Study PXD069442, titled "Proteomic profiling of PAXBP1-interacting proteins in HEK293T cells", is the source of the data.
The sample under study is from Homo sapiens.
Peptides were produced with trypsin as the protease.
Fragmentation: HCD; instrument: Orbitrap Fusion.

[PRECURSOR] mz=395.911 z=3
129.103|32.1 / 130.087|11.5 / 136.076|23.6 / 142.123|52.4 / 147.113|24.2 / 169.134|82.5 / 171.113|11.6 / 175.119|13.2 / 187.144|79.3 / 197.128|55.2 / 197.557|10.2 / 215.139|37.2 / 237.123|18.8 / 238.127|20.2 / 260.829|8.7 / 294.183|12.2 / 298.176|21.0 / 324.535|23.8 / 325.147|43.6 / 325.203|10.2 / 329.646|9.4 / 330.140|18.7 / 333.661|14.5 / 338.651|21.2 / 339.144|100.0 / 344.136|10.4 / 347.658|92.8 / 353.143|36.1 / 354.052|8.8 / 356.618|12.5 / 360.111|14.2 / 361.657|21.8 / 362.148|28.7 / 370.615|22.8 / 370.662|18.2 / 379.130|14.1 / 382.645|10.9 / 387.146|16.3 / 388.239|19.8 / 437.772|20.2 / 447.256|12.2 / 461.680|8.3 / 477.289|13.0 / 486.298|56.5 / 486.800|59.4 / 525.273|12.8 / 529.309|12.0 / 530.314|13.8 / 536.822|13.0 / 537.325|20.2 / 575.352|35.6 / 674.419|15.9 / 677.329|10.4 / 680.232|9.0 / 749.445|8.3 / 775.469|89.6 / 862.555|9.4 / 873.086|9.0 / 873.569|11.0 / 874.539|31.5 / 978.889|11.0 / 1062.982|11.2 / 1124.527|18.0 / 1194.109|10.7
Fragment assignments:
- y1-H2O, 129.103
- y1-NH3, 130.087
- y1, 147.113
- a2, 187.144
- b2-H2O, 197.128
- b2, 215.139
- b3-H2O, 294.183
- internal TPV, 298.176
- y9+++, 324.535
- y7++, 388.239
- y8++, 437.772
- y4, 447.256
- y9-H2O++, 477.289
- y9++, 486.298
- y9++ 13C, 486.800
- y10++, 536.822
- y5, 575.352
- y6, 674.419
- y7, 775.469
- y8, 874.539
Best candidate: ITPVTVKAQTK (prob. 99%)
Modified residues: none | Molecular formula: C53H96N14O16 | Calculated mass: 1184.7129 Da | Share of listed intensity explained: 41% | Backbone bonds with an ion: 8 of 10 | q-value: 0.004 | Organism: Homo sapiens | Observed mass: 1184.711 Da | Order not shown by the fragments: A8-T10